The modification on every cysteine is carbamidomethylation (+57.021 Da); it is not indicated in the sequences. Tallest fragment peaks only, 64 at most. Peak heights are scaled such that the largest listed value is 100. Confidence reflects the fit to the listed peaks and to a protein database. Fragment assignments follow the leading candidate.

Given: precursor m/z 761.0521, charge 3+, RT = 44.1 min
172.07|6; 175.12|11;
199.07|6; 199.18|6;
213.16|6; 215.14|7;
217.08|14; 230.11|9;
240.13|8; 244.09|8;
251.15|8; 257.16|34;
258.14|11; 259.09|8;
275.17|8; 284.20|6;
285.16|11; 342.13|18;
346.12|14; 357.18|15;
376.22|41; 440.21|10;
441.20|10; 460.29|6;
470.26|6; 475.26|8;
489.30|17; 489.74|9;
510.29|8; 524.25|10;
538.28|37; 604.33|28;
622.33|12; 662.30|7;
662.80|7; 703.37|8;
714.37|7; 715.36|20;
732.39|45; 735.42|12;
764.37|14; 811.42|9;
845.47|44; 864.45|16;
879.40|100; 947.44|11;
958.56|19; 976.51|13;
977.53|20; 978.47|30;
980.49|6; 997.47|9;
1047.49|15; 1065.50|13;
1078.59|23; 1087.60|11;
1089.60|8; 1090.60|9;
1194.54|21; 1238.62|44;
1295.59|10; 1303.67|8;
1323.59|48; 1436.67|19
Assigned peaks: {"y2 +QK": 275.17, "y3 +T": 376.22, "y4 +I": 489.30, "y5 +D": 604.33, "y6 +Q": 732.39, "y7 +I": 845.47, "y8 +L": 958.56, "y9 +E": 1087.60, "y11 +SE": 1303.67, "b4": 538.28, "b6 +PE": 764.37, "b7 +D": 879.40, "b7++": 440.21, "b8 +V": 978.47, "b8++": 489.74, "b9 +S": 1065.50, "b10 +E": 1194.54, "b11 +E": 1323.59, "b11++": 662.30, "b12 +L": 1436.67, "y2-H2O": 257.16, "y2-NH3": 258.14, "y6-NH3": 715.36, "b9-H2O": 1047.49, "b9-H2O++": 524.25, "a11": 1295.59, "internal SE-H2O": 199.07, "internal IT": 215.14, "internal SE": 217.08, "internal TQ": 230.11, "internal QD": 244.09, "internal EE": 259.09, "internal PED": 342.13, "internal SEE": 346.12, "internal IQD": 357.18, "internal PEDV": 441.20, "internal LIQD": 470.26, "b11++ iso1": 662.80}
Likeliest peptide: ARFYPEDVSEELIQDITQK
Confidence in the match: secure
Close rivals: nothing close
Modified residues: none
Monoisotopic mass: 2280.1274 Da
Precursor mass error: +3.1 ppm
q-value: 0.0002
Precursor neutral mass: 2280.134 Da
Order not fixed by the main ion series: A1-Y4, P5-E6, Q18-K19

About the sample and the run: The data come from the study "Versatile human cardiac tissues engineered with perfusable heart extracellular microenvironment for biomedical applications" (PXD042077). The sample derives from Sus scrofa domesticus. Digested with trypsin. The fragmentation method was HCD, and the measurements were made on Q Exactive HF.